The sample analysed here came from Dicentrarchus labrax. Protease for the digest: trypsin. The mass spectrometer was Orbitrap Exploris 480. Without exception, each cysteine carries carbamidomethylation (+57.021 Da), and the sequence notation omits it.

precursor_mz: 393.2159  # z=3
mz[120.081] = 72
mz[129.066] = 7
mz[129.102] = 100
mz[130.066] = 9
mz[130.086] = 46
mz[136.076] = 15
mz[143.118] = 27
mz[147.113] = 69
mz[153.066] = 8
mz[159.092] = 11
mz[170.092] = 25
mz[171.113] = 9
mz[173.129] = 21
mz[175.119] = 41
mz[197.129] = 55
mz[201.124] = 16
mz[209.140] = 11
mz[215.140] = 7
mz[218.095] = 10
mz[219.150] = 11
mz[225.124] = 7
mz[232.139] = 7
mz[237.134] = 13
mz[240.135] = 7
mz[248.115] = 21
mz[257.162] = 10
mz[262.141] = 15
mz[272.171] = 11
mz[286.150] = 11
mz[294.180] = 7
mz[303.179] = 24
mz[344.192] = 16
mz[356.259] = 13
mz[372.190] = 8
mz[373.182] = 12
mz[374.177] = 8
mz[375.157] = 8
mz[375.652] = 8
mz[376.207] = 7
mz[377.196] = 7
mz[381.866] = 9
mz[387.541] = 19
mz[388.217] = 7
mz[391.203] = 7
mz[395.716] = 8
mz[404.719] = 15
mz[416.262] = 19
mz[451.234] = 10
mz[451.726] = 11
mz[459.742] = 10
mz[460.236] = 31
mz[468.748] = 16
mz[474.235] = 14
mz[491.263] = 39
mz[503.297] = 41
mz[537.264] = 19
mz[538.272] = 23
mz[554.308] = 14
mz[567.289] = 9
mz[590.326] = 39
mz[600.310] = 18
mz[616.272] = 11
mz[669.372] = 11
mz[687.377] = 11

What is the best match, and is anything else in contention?
KQSFPSSLQR
Confidence: near certain
Also possible: nothing close

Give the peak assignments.
- b2-H2O^2+, 120.081
- y1, 175.119
- b2-NH3, 240.135
- b2, 257.162
- y2-NH3, 286.150
- y2, 303.179
- b3, 344.192
- b7-NH3^2+, 373.182
- parent-NH3^3+, 387.541
- y3, 416.262
- b4-NH3, 474.235
- b4, 491.263
- y4, 503.297
- y5, 590.326
- y6-H2O, 669.372
- y6, 687.377

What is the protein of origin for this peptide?
Complement component c3-1 (C3, F8R8R0), residues 287 to 296.